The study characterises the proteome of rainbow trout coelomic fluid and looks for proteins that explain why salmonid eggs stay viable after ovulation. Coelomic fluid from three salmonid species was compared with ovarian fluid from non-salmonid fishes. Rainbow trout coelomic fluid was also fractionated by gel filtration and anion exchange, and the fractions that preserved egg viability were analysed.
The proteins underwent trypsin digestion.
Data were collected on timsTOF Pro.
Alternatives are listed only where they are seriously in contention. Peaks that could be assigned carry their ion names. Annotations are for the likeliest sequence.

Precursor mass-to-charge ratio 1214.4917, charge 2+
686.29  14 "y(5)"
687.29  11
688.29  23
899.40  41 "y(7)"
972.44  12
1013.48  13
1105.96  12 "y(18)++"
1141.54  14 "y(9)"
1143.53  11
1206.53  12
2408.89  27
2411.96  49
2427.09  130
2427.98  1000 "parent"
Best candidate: GC[Carbamidomethyl]TC[Carbamidomethyl]SQDDYSLELNVYC[Carbamidomethyl]STR, 0.60; something else, 0.40